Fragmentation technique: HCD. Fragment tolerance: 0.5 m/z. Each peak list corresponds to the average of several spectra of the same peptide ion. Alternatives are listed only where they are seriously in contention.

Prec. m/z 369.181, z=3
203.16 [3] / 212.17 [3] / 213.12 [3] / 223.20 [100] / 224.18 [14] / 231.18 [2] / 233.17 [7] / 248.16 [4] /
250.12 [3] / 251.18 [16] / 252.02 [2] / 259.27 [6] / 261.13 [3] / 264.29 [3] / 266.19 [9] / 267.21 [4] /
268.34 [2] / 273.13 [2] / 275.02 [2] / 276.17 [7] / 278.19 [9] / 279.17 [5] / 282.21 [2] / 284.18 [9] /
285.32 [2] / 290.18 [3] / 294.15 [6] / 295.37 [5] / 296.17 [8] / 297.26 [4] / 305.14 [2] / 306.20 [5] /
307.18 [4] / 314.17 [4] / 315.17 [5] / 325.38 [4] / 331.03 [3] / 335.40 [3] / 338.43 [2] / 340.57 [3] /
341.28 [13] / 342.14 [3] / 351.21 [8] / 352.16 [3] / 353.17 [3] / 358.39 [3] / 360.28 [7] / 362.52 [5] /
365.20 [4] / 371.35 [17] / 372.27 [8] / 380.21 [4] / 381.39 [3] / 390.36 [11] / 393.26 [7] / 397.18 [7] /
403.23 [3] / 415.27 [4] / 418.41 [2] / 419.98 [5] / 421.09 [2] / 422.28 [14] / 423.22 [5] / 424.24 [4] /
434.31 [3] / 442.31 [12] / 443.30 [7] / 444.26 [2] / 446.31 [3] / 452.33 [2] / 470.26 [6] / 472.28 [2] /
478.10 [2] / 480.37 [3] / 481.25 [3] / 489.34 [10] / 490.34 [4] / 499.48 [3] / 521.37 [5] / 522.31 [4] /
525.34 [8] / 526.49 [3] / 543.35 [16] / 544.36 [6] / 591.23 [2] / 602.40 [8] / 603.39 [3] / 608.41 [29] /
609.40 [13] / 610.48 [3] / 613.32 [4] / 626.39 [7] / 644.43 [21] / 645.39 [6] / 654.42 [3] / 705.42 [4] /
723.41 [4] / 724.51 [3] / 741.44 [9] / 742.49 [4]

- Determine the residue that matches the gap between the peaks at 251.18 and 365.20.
  That is a gap of 114.02, so it matches asparagine (N) (residue mass 114.04).

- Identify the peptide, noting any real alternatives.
  SYNPTTTGHK
Confidence in the match: confident, 99%
Also possible: none

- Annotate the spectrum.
  223.20 [a2]; 644.43 [y6]; 371.35 [y7^2]; 251.18 [b2]; 543.35 [y5]; 341.28 [y3]; 442.31 [y4]; 266.19 [y2-H2O]; 284.18 [y2]; 741.44 [y7]; 525.34 [y5-H2O]; 645.39 [y6 isotope]; 544.36 [y5 isotope]; 365.20 [b3]; 742.49 [y7 isotope]; 526.49 [y5-H2O isotope]